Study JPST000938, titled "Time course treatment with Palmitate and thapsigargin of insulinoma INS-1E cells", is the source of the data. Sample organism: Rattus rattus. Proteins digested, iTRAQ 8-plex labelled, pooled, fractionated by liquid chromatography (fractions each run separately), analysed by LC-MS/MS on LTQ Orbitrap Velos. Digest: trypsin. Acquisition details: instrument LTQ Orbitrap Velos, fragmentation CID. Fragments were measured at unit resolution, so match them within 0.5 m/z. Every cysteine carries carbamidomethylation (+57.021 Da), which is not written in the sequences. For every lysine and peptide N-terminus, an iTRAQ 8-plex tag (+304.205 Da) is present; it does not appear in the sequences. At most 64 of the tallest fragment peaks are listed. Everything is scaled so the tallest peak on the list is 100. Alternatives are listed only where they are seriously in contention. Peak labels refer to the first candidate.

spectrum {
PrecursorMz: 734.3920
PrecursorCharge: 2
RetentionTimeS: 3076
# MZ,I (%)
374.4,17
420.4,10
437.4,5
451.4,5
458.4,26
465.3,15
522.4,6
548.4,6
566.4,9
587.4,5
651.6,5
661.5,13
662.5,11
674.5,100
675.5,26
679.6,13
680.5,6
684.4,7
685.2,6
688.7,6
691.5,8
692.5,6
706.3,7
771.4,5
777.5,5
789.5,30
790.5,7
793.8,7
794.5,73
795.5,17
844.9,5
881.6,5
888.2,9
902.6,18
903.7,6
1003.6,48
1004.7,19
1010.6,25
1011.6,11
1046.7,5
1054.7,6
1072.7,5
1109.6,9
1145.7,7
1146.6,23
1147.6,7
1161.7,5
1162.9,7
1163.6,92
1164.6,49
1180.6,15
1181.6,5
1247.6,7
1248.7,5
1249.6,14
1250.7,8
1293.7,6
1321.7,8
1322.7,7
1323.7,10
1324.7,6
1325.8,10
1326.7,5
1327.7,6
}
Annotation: 458.4 y4; 587.4 y5; 674.5 y6; 789.5 y7; 902.6 y8; 1003.6 y9; 465.3 b1; 566.4 b2; 679.6 b3; 794.5 b4; 881.6 b5; 1010.6 b6; 1109.6 b7; 1180.6 b8; 1293.7 b9; 771.4 y7-H2O; 548.4 b2-H2O; 661.5 b3-H2O; 437.4 a1; 651.6 a3; 675.5 y6 isotope; 680.5 b3 isotope; 790.5 y7 isotope; 795.5 b4 isotope; 903.7 y8 isotope; 1004.7 y9 isotope; 1011.6 b6 isotope; 1181.6 b8 isotope
Best hit: CTLDSEVALR
ID confidence: confident, 99%
Alternatives: nothing close
Modifications: only the fixed ones
Chemical formula: C54[13C]7H106N17[15N]O21S
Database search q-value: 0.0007
Protein: Oxidoreductase NAD-binding domain-containing protein 1 (Oxnad1, A6KFX2)
Precursor neutral mass: 1466.769 Da